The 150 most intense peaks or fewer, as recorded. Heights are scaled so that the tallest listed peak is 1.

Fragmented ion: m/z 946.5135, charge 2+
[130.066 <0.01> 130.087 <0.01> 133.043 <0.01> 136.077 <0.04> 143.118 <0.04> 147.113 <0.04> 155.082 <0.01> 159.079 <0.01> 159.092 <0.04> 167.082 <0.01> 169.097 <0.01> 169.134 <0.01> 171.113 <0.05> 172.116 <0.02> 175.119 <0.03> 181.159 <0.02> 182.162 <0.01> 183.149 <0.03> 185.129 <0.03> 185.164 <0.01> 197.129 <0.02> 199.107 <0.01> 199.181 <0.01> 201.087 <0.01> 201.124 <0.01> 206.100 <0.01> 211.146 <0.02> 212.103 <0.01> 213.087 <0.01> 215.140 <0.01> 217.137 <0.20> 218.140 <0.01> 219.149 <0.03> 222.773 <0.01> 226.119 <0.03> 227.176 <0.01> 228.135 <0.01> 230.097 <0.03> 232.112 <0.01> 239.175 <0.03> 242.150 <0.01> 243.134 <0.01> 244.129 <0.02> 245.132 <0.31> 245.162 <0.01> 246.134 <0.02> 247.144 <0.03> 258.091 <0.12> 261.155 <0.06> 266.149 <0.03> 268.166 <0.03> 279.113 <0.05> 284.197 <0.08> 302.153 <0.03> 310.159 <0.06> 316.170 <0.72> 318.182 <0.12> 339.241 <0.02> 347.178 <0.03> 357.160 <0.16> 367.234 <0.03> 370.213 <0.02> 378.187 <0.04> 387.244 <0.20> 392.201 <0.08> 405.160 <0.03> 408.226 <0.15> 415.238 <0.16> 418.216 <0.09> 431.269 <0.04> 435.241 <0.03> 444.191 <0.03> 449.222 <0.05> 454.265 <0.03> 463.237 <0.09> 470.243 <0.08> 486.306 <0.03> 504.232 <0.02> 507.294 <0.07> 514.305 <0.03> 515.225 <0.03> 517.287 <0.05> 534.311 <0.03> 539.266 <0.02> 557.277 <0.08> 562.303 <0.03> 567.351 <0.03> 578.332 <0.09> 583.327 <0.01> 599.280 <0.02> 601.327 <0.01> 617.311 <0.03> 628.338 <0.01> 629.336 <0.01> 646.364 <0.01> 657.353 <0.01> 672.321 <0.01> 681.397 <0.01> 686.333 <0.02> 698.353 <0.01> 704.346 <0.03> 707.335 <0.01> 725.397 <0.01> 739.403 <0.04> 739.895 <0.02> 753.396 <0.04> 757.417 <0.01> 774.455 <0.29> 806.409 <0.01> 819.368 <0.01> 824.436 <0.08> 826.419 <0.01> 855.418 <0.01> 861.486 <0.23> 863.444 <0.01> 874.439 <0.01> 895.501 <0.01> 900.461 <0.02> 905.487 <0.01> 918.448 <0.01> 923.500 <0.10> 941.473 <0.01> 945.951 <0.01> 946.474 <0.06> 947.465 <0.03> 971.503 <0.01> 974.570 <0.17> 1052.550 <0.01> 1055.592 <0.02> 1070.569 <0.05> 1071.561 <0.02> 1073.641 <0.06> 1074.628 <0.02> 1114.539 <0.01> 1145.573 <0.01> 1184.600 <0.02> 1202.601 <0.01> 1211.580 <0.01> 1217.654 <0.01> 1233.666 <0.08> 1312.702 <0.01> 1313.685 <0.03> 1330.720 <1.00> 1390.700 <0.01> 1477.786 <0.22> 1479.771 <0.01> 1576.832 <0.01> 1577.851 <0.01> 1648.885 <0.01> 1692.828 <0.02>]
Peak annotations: 147.113 y1, 261.155 y2, 408.226 y3, 507.294 y4, 578.332 y5, 774.455 y7, 861.486 y8, 974.570 y9, 1073.641 y10, 1233.666 y11, 1330.720 y12, 1477.786 y13, 739.403 y13²⁺, 245.132 b2, 316.170 b3, 415.238 b4, 562.303 b5, 130.087 y1-NH3, 244.129 y2-NH3, 1312.702 y12-H2O, 1313.685 y12-NH3, 657.353 y12-NH3²⁺, 217.137 a2, 387.244 a4, 534.311 a5, 143.118 internal AV-CO, 169.134 internal PV-CO, 171.113 internal AV, 185.129 internal LA, 197.129 internal PV, 201.124 internal LS, 219.149 internal VF-CO, 230.097 internal PC(+57.02)-CO, 247.144 internal VF, 258.091 internal PC(+57.02), 268.166 internal PVA, 284.197 internal LAV, 318.182 internal AVF, 357.160 internal PC(+57.02)V, 367.234 internal PVAV, 405.160 internal FPC(+57.02), 431.269 internal LAVF, 470.243 internal PC(+57.02)VL, 504.232 internal VFPC(+57.02), 514.305 internal PVAVF, 557.277 internal PC(+57.02)VLS, 133.043 imm(C(cam)), 218.140 a2 isotope, 246.134 b2 isotope
Suggested sequence: MLAVFPC(+57.02)VLSPVAVFNK, very high, 99%
Modified residues: carbamidomethylation on C7
Mass error: +1.3 ppm
Intensity explained: 72%
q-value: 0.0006
Protein: Eukaryotic translation initiation factor 5B (SMACR_01718, A0A8S9A5E6)
Taxon: Sordaria macrospora
Order not shown by the fragments: M1-L2, P11-V12

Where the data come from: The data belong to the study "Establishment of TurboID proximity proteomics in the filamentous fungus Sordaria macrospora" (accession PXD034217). Sample species: Sordaria macrospora. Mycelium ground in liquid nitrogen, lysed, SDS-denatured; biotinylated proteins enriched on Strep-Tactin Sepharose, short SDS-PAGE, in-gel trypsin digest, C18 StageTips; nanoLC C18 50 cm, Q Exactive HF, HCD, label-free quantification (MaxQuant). Sample conditions: material: mycelium; medium: Sordaria Westergaard's medium with 50 nM biotin and 40 mg/L arginine; time: 4 days growth; treatment: biotin boost 10 µM, 30 min; extract: biotin affinity purification (Strep-Tactin). Peptides were produced with trypsin as the protease. The mass spectrometer used for acquisition was Q Exactive HF. The software merged each recognised isotope cluster into one peak at charge 1.